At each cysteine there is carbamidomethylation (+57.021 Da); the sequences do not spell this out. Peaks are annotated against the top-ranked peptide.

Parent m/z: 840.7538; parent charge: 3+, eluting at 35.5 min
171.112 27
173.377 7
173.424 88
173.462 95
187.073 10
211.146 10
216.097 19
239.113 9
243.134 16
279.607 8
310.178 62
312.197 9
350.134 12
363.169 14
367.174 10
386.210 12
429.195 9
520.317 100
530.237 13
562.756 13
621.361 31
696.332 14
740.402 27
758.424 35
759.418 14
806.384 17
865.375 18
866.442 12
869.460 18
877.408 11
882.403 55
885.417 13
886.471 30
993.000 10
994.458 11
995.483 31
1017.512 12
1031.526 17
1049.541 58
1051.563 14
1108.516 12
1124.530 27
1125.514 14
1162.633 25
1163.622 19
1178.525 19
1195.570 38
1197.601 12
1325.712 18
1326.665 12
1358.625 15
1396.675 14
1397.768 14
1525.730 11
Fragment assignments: 310.178 y2; 520.317 y4; 621.361 y5; 758.424 y6; 886.471 y7; 1049.541 y8; 1162.633 y9; 1325.712 y10; 171.112 b1; 386.210 b3; 696.332 b5; 882.403 b7; 995.483 b8; 1124.530 b9; 562.756 b9²⁺; 1195.570 b10; 1358.625 b11; 740.402 y6-H2O; 869.460 y7-NH3; 1031.526 y8-H2O; 865.375 b7-NH3; 1178.525 b10-NH3; 187.073 int GE; 211.146 int PL; 216.097 int SQ; 239.113 int HT; 243.134 int EI; 350.134 int YGE; 363.169 int SQF; 367.174 int QHT; 530.237 int YQHT
Match: [Acetyl]-KSQFYGEIEAYLYQHTPLYK
How sure: fairly high, 85%
Runners-up: something else [very low, 15%]
Calculated monoisotopic mass: 2519.2373 Da
Intensity explained: 65%
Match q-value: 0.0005
Protein's organism: Fusobacterium nucleatum
Neutral mass: 2519.240 Da

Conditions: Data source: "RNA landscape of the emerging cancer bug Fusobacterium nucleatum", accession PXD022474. The origin of the sample is Fusobacterium nucleatum subsp. nucleatum ATCC 23726. Sample details: strain: ATCC 23726. Proteins were subjected to digestion with trypsin. Peptides were fragmented with HCD and the spectra were recorded on Orbitrap Fusion.